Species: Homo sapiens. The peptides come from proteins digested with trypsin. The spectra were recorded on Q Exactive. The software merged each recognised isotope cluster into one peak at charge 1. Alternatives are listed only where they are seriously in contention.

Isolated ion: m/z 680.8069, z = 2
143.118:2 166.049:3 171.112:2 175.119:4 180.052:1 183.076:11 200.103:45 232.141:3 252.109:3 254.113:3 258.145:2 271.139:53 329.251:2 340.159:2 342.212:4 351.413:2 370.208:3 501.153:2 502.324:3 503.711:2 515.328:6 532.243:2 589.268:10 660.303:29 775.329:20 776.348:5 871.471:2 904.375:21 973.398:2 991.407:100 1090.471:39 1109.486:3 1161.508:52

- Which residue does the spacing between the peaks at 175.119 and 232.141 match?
  The gap comes to 57.022. The residue that fits is glycine (G), residue mass 57.021.

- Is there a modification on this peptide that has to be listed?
  None.

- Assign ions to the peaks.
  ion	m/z
y1 +R	175.119
y2 +G	232.141
y5 +GNE	532.243
y6 +G	589.268
y7 +A	660.303
y8 +D	775.329
y9 +E	904.375
y10 +S	991.407
y11 +V	1090.471
y12 +A	1161.508
b2 +AQ	200.103
b3 +A	271.139
b4 +V	370.208
y10-H2O	973.398
b2-NH3	183.076
b3-NH3	254.113
a4	342.212
internal AV-CO	143.118
internal AV	171.112
internal AVS	258.145

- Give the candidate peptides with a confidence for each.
  AQAVSEDAGGNEGR [very high, 99%]

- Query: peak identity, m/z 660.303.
  m/z 660.303, ion y7, the last 7 residues (AGGNEGR), charge 1+.

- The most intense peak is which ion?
  The signal at m/z 991.407 is annotated y10: the last 10 residues (SEDAGGNEGR), charge 1+.

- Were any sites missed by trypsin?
  Zero.